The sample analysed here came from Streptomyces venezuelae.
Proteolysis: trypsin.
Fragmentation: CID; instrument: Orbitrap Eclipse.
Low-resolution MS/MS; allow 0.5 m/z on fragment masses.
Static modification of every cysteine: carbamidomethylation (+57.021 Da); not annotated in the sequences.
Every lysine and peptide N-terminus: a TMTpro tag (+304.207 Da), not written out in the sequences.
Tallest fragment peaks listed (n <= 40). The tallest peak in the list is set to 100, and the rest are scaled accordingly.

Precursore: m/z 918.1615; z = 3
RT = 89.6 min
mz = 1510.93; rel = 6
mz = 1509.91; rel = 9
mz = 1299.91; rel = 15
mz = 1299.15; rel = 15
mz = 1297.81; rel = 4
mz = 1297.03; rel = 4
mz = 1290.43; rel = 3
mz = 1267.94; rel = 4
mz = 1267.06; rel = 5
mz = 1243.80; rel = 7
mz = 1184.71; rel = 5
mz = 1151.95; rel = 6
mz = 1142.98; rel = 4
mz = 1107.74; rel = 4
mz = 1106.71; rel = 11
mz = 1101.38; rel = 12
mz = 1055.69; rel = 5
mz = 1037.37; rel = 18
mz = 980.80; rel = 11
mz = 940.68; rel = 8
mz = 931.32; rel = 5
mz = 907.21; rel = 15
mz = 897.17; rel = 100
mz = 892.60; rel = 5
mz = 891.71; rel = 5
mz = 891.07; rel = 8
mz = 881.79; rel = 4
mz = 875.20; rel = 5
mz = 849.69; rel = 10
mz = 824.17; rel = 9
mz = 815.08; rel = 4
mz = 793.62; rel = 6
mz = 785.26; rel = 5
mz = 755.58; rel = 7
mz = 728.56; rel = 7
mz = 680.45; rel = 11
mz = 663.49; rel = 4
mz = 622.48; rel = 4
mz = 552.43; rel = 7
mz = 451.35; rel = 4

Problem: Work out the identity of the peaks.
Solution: 451.35: y1, 552.43: y2, 622.48: b8++, 663.49: y3-H2O, 728.56: b10++, 755.58: y10++, 785.26: b11++, 815.08: y11-H2O++, 824.17: y11++, 849.69: b12++, 881.79: y12++, 892.60: b5, 931.32: y13++, 1055.69: y6, 1101.38: b16++, 1106.71: b7, 1107.74: b7 iso1, 1151.95: b17++, 1184.71: y7, 1243.80: b8, 1297.81: y8, 1509.91: y10, 1510.93: y10 iso1

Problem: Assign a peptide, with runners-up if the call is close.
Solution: {"M[Oxidation]VILDVDHPDIENFIETK": "confident"}

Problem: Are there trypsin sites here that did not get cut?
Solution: It has none.

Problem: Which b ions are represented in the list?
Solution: b5, b7, b8, b10, b11, b12, b16 and b17.